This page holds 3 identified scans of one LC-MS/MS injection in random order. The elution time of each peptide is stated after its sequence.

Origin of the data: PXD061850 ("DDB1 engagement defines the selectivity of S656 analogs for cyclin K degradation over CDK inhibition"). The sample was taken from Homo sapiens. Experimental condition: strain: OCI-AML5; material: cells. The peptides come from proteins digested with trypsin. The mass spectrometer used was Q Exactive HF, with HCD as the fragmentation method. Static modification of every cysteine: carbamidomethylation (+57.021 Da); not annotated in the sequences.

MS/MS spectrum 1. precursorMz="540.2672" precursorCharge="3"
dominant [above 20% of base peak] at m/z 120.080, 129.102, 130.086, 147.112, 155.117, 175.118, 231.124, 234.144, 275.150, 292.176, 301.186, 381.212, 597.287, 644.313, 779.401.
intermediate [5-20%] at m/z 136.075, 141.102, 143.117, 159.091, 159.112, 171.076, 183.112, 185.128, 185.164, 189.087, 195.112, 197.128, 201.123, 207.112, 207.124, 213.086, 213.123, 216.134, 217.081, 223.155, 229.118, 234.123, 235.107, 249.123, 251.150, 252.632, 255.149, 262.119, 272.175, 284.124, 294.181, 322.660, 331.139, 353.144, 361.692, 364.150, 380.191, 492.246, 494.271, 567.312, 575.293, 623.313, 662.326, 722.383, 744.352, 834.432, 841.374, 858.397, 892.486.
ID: (+26)-KHPDASVNFSEFSK
P(correct): 90%
Close rivals: -
Annotation: 120.080 = F immonium; 129.102 = y1-18; 147.112 = y1; 292.176 = b2; 234.144 = y2; 130.086 = y1-17; 381.212 = y3; 597.287 = y5; 155.117 = b1; 275.150 = b2-17; 644.313 = b6-18; 213.086 = int PD; 662.326 = b6; 744.352 = y6; 858.397 = y7; 217.081 = int SE; 322.660 = b6-18(2+); 575.293 = b5; 262.119 = int NF; 364.150 = int FSE; 252.632 = b4(2+); 841.374 = y7-17; 284.124 = int PDA; 235.107 = int FS; 189.087 = int SE-28; 492.246 = y4-18; 234.123 = int NF-28; 207.112 = int FS-28; 216.134 = y2-18
Eluted at 68.3 min

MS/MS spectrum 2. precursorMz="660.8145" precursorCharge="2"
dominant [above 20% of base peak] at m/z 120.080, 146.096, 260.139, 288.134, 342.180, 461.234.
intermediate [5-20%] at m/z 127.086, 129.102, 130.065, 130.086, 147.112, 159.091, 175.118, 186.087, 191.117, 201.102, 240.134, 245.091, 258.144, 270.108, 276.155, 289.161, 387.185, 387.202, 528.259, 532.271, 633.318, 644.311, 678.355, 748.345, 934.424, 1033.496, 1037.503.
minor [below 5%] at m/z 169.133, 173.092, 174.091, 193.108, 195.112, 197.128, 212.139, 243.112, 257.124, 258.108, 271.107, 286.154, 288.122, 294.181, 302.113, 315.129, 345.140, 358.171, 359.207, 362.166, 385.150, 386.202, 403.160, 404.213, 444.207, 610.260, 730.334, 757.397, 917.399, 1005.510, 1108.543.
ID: (+26)-FNVWDTAGQEK
P(correct): 85%
Close rivals: other, 15%
Annotation: 288.134 = b2; 260.139 = a2; 120.080 = F immonium; 146.096 = a1; 461.234 = y4; 748.345 = y7; 633.318 = y6; 934.424 = y8; 159.091 = W immonium; 532.271 = y5; 129.102 = y1-18; 258.144 = y2-18; 147.112 = y1; 387.202 = b3; 276.155 = y2; 130.086 = y1-17; 186.087 = int GQ; 1033.496 = y9; 387.185 = y3-17; 386.202 = y3-18; 302.113 = int WD; 403.160 = int WDT; 173.092 = int TA; 257.124 = int AGQ; 404.213 = y3; 174.091 = b1; 258.108 = int QE; 359.207 = a3; 444.207 = y4-17; 315.129 = int GQE; 358.171 = int TAGQ; 730.334 = y7-18; 345.140 = int DTAG; 286.154 = int VW; 271.107 = b2-17; 385.150 = int WDT-18
Eluted at 94.4 min

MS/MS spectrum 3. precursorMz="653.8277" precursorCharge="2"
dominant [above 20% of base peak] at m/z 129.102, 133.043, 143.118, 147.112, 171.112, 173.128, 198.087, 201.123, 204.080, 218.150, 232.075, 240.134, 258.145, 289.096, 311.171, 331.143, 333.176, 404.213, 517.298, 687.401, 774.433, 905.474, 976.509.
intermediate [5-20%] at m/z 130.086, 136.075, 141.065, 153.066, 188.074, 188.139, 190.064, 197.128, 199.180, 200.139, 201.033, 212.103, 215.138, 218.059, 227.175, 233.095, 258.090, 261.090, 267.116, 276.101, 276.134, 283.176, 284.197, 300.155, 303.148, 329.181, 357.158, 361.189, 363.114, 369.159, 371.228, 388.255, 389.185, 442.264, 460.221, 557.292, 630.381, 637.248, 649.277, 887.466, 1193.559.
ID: IGCAMSGLIADAK
P(correct): 99%
Close rivals: -
Annotation: 133.043 = C(cam) immonium; 218.150 = y2; 404.213 = y4; 774.433 = y8; 905.474 = y9; 331.143 = b3; 204.080 = int CA-28; 143.118 = a2; 129.102 = y1-18; 147.112 = y1; 240.134 = int SGL-18; 258.145 = int SGL; 171.112 = b2; 232.075 = int CA; 517.298 = y5; 687.401 = y7; 289.096 = int GCA; 333.176 = y3; 976.509 = y10; 201.123 = y2-17; 130.086 = y1-17; 218.059 = int GC; 389.185 = int MSGL; 199.180 = int LI-28; 1193.559 = y12; 227.175 = int LI; 303.148 = a3; 363.114 = int CAM; 300.155 = int IAD; 276.101 = int MSG; 630.381 = y6; 371.228 = int SGLI; 190.064 = int GC-28; 200.139 = y2-18; 284.197 = int GLI; 258.090 = int MSG-18; 887.466 = y9-18
Eluted at 82.1 min